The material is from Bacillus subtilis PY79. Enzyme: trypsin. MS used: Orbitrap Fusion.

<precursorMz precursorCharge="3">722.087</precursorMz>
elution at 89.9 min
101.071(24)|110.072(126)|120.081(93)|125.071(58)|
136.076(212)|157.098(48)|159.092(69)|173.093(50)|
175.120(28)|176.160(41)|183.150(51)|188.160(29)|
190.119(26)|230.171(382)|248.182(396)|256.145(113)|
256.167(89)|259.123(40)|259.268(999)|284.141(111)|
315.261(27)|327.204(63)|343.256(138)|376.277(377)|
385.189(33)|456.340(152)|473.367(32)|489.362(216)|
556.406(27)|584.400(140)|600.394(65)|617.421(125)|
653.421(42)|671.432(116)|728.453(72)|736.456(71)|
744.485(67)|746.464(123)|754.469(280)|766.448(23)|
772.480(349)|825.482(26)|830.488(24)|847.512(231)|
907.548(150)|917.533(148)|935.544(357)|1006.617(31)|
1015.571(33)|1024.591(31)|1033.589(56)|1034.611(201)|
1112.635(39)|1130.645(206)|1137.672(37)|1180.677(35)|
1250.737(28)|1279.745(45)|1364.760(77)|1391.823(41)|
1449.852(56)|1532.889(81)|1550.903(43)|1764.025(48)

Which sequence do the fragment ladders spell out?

The precursor m/z of 722.087 at charge 3+ translates to a neutral mass of 2163.239 Da.

In the y series, reading runs from the C-terminus and begins at water plus a proton (19.018):
y1 376.277: +357.259 = K(+229.16)
y2 489.362: +113.085 = L/I
y3 617.421: +128.059 = Q
y4 746.464: +129.043 = E
y5 847.512: +101.048 = T
y6 1033.589: +186.077 = W
y7 1130.645: +97.056 = P
Gap from the last y ion to MH+: 1033.60 = a stretch that the mass alone does not identify

The b-ion series, read from the N-terminus, with a start of 1.007 (one proton):
b1 343.256: +342.249 = L/I with the terminal +229.16
b2 456.340: +113.084 = L/I
b3 584.400: +128.060 = Q
b4 671.432: +87.032 = S
b5 772.480: +101.048 = T
b6 935.544: +163.064 = Y
b7 1034.611: +99.067 = V

The spectrum is assigned to (+229.16)-LLQSTYVPWTEQLK(+229.16), calculated mass 2163.235 Da. The masses do not tell L from I, so that choice is not read from the ladders.

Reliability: almost certain, 99%
Interpreted peaks:
101.071,Imm-Q
136.076,Imm-Y
159.092,Imm-W
230.171,whole tag
256.145,internal-PW-CO
284.141,internal-PW
315.261,a1
343.256,b1
376.277,y1
385.189,internal-PWT
456.340,b2
489.362,y2
556.406,a3
584.400,b3
600.394,y3-NH3
617.421,y3
653.421,b4-H2O
671.432,b4
728.453,y4-H2O
744.485,a5
746.464,y4
754.469,b5-H2O
772.480,b5
830.488,y5-NH3
847.512,y5
907.548,a6
917.533,b6-H2O
935.544,b6
1006.617,a7
1033.589,y6
1034.611,b7
1112.635,y7-H2O
1130.645,y7